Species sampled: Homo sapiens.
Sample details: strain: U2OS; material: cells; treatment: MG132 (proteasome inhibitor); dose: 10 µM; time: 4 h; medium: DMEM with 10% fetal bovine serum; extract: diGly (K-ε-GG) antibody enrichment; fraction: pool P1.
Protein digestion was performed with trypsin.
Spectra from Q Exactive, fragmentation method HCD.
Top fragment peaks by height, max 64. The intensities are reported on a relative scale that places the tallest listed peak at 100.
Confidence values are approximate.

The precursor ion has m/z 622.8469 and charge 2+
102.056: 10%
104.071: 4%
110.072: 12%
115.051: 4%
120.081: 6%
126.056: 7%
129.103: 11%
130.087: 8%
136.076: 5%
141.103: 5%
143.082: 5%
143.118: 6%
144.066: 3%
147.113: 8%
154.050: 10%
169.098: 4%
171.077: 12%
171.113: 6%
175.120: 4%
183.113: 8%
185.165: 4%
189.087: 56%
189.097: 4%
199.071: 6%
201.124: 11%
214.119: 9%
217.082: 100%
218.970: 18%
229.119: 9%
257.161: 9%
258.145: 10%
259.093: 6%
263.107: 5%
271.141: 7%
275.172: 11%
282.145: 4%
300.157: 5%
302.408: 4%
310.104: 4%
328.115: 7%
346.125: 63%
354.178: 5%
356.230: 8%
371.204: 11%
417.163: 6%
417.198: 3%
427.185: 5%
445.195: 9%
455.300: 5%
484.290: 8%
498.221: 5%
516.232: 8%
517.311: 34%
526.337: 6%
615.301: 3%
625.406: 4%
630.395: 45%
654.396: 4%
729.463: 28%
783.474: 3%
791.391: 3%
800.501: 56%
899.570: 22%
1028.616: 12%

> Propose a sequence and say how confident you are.
SEEVAVLK[GG]QK
Probability correct: 99%

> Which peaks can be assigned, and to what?
- E immonium, 102.06
- y1-H2O+, 129.10
- y1-NH3+, 130.09
- VA-CO internal, 143.12
- y1+, 147.11
- VA internal, 171.11
- a2+, 189.09
- b2-H2O+, 199.07
- EV-CO internal, 201.12
- b2+, 217.08
- EV internal, 229.12
- y2-H2O+, 257.16
- y2-NH3+, 258.15
- EE internal, 259.09
- y2+, 275.17
- EVA-H2O internal, 282.15
- EVA internal, 300.16
- b3-H2O+, 328.12
- b3+, 346.13
- LK[GG] internal, 356.23
- K[GG]Q internal, 371.20
- a4+, 417.20
- b4-H2O+, 427.19
- b4+, 445.20
- VLK[GG] internal, 455.30
- LK[GG]Q internal, 484.29
- b5-H2O+, 498.22
- b5+, 516.23
- y3+, 517.31
- AVLK[GG] internal, 526.34
- b6+, 615.30
- y4+, 630.40
- y5+, 729.46
- y6-NH3+, 783.47
- y6+, 800.50
- y7+, 899.57
- y8+, 1028.62

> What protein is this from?
Cyclin-H (CCNH, P51946), residues 267 to 276.

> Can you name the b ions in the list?
b2, b3, b4, b5 and b6.

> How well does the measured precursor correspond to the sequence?
From the calculated m/z, 622.8459, an error of +1.6 ppm follows.

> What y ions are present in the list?
y1, y2, y3, y4, y5, y6, y7 and y8.